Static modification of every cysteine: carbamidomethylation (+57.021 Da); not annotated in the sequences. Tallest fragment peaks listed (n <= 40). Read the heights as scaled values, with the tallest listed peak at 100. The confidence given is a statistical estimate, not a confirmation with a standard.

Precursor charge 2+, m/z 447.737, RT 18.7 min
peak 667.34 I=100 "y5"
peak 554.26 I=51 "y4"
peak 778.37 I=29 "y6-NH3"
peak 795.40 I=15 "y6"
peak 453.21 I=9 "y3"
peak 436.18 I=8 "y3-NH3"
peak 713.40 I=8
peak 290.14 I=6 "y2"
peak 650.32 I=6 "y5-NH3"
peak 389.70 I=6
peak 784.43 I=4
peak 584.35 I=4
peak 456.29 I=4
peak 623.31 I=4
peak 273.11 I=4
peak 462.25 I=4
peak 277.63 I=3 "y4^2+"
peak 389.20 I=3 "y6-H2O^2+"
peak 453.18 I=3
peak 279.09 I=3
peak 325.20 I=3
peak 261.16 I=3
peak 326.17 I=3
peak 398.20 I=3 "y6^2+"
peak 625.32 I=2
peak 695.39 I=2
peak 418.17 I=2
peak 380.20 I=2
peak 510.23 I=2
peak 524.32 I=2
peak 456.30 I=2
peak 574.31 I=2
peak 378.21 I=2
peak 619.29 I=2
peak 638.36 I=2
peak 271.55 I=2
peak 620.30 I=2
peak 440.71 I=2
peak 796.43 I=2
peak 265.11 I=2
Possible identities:
  VQITYDR (confidence 99%)
Formula: C39H63N11O13
Calculated monoisotopic mass: 893.4607 Da
Intensity explained: 74%
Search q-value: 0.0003
Protein: AcrB-family cation/multidrug efflux pump (CCNA_02809, A0A0H3CBK5)
Protein positions: 350-356

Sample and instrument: Species sampled: Caulobacter vibrioides NA1000. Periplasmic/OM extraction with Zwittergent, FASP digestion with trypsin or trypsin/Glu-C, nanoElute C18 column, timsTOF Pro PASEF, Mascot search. Recorded for this sample: strain: NA1000; medium: PYE. Protease used: trypsin. Acquisition was done on timsTOF Pro.